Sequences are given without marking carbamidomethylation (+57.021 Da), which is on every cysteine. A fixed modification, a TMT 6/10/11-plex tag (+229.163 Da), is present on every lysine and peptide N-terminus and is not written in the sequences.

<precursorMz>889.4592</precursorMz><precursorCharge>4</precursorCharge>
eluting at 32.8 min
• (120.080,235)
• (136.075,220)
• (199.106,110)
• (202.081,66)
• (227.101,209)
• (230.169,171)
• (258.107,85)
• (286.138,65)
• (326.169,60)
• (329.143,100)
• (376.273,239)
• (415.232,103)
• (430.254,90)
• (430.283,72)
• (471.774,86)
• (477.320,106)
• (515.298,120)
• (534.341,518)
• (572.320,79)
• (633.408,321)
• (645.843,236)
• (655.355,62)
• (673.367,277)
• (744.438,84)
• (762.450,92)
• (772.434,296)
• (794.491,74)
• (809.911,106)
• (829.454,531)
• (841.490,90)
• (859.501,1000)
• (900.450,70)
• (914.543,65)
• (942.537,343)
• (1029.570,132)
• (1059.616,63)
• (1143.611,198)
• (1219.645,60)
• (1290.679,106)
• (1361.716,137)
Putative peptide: DGIGTVGISNFAQEALGDVVYCSLPEVGTK
Posterior probability: 0.99
PTMs: only the fixed ones
Molecular formula: C151[13C]8H254N36[15N]2O51S
Calculated monoisotopic mass: 3553.8380 Da
Intensity explained: 89%
Backbone bonds with an ion: 18 of 29
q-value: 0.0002
Annotation:
• (120.080,235) imm(F)
• (136.075,220) imm(Y)
• (199.106,110) internal-PE-CO
• (202.081,66) internal-SN
• (227.101,209) internal-PE
• (230.169,171) tag ion
• (258.107,85) internal-QE
• (286.138,65) internal-LGD
• (326.169,60) internal-PEV
• (329.143,100) internal-AQE
• (376.273,239) y1
• (415.232,103) ?
• (430.254,90) y6^2
• (430.283,72) ?
• (471.774,86) ?
• (477.320,106) y2
• (515.298,120) b3
• (534.341,518) y3
• (572.320,79) b4
• (633.408,321) y4
• (645.843,236) ?
• (655.355,62) b5-H2O
• (673.367,277) b5
• (744.438,84) y5-H2O
• (762.450,92) y5
• (772.434,296) b6
• (794.491,74) ?
• (809.911,106) ?
• (829.454,531) b7
• (841.490,90) y6-H2O
• (859.501,1000) y6
• (900.450,70) ?
• (914.543,65) a8
• (942.537,343) b8
• (1029.570,132) b9
• (1059.616,63) y8
• (1143.611,198) b10
• (1219.645,60) y9
• (1290.679,106) b11
• (1361.716,137) b12

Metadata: They suggest casein labelled with tandem mass tags (TMT) and measured in four runs, possibly as a method or standard test. Proteins were cut into peptides with trypsin. Precursors were fragmented using HCD.